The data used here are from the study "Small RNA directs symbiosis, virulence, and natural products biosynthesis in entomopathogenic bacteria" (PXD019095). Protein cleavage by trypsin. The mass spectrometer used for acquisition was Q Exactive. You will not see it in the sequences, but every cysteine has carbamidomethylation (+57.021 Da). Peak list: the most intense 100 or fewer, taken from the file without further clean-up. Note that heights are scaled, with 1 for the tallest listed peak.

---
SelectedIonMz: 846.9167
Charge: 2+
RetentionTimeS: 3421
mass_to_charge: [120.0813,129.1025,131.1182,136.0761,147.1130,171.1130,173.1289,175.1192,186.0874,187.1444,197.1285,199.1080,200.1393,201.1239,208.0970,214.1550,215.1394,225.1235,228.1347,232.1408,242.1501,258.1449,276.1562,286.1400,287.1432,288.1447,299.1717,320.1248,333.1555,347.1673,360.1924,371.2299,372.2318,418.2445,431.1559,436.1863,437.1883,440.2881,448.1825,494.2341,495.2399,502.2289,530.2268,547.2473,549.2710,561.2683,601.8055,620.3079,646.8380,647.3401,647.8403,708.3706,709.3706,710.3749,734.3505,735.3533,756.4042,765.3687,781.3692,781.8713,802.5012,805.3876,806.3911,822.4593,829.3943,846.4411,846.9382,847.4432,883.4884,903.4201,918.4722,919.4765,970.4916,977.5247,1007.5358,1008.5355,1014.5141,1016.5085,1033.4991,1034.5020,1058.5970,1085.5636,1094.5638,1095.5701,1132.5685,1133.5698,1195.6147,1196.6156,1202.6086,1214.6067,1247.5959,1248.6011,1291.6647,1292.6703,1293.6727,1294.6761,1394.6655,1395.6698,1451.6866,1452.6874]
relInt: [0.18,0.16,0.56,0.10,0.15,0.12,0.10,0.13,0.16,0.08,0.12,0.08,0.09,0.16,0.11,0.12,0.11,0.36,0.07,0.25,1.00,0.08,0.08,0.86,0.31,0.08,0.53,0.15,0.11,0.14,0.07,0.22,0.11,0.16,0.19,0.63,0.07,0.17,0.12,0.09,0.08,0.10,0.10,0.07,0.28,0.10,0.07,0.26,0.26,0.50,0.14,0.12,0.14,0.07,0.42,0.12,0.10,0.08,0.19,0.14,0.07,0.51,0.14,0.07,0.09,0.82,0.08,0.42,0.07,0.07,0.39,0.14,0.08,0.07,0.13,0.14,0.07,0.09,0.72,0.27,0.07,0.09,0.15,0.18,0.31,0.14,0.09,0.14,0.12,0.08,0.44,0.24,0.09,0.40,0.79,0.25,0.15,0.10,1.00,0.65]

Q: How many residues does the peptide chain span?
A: A total of 15 residues.

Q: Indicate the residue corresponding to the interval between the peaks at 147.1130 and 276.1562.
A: gap=129.0432; residue=glutamate (E); residue mass=129.0426

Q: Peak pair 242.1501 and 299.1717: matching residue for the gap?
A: The two peaks differ by 57.0216; this matches glycine (G), residue mass 57.0215.

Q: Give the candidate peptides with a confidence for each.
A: IQGFDVDLANAICEK (confident)

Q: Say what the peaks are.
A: 242.1501 [b2], 1451.6866 [y13], 1033.4991 [y9], 1452.6874 [y13 isotope], 436.1863 [y3], 299.1717 [b3], 805.3876 [y7], 1247.5959 [y11], 734.3505 [y6], 918.4722 [y8], 225.1235 [b2-NH3], 1132.5685 [y10], 549.2710 [y4], 1034.5020 [y9 isotope], 620.3079 [y5], 1248.6011 [y11 isotope], 781.3692 [y14-H2O++], 120.0813 [immonium F], 186.0874 [int(QG)], 129.1025 [y1-H2O], 147.1130 [y1], 1394.6655 [y12], 320.1248 [int(GFD)], 781.8713 [y14-H2O++ isotope], 1133.5698 [y10 isotope], 806.3911 [y7 isotope], 919.4765 [y8 isotope], 214.1550 [a2], 448.1825 [int(QGFD)], 735.3533 [y6 isotope], 333.1555 [int(QGF)], 1395.6698 [y12 isotope], 561.2683 [b5], 276.1562 [y2], 258.1449 [y2-H2O], 437.1883 [y3 isotope]
Looks chimeric with: LGDLPTSGQITLFDGR, 2+, precursor 845.44. Ions: 171.1130 [b2], 175.1192 [y1], 232.1408 [y2], 286.1400 [b3], 347.1673 [y3], 494.2341 [y4], 708.3706 [y6], 1291.6647 [y12]